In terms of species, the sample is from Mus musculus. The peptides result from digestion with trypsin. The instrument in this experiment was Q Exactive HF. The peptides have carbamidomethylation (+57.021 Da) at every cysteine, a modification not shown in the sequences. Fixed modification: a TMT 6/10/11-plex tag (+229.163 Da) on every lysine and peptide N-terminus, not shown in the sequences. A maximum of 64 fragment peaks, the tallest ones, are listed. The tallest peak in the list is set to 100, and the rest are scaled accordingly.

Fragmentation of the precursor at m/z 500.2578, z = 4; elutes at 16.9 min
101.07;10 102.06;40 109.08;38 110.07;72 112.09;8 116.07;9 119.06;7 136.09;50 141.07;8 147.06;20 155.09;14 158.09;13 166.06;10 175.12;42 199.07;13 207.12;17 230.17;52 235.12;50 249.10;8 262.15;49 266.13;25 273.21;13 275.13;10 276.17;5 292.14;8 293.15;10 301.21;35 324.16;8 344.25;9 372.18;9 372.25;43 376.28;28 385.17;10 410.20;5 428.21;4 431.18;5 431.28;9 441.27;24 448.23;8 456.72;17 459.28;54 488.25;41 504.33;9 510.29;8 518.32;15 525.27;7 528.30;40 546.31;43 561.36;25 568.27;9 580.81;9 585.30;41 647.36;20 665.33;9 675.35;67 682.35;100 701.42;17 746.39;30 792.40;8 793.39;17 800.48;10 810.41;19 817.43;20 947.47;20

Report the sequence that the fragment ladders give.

The precursor, m/z 500.2578 with charge state 4+, has neutral mass 1997.002 Da.

y fragments, read from the C-terminus, starting with one water and one proton (19.018):
y1 175.12: +156.10 = R
y2 262.15: +87.03 = S
y4 488.25: +226.10 = perhaps E + P (order unknown)
y5 585.30: +97.05 = P
y6 682.35: +97.05 = P
y7 810.41: +128.06 = Q
y8 947.47: +137.06 = H
MH+ - last y ion: 1050.54 = an unassigned stretch

Start at 1.007 (a proton) and follow the b series from the N-terminus:
b1 301.21: +300.20 = A with the terminal +229.16
b2 372.25: +71.04 = A
b3 459.28: +87.03 = S
b4 546.31: +87.03 = S
b5 675.35: +129.04 = E
b6 746.39: +71.04 = A
b7 817.43: +71.04 = A

Across the two ladders, b 817.43 to the complement of y 947.47: 234.12 = perhaps A + Y, or F + S, or H + P (order unknown)

So far the sequence reads AASSEAA(234.12 Da)HQPP(226.10 Da)SR, with masses in place of the unread parts.

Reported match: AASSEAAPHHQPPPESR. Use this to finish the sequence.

- PH: calculated 234.112, observed 234.12
- PE: calculated 226.095, observed 226.10
The whole peptide comes to 1996.992 Da, against 1997.002 measured.

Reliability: very high, 99%
Peak annotations: 101.07 [imm Q], 102.06 [imm E], 110.07 [imm H], 112.09 [imm R-NH3], 158.09 [y1-NH3], 175.12 [y1], 207.12 [int(PH-CO)], 230.17 [cleaved tag], 235.12 [int(PH)], 262.15 [y2], 266.13 [int(HQ)], 273.21 [a1], 275.13 [int(HH)], 293.15 [y5²⁺], 301.21 [b1], 324.16 [int(PPE)], 344.25 [a2], 372.18 [int(PHH)], 372.25 [b2], 431.28 [a3], 441.27 [b3-H2O], 459.28 [b3], 488.25 [y4], 518.32 [a4], 528.30 [b4-H2O], 546.31 [b4], 568.27 [y5-NH3], 585.30 [y5], 647.36 [a5], 665.33 [y6-NH3], 675.35 [b5], 682.35 [y6], 746.39 [b6], 792.40 [y7-H2O], 793.39 [y7-NH3], 810.41 [y7], 817.43 [b7], 947.47 [y8]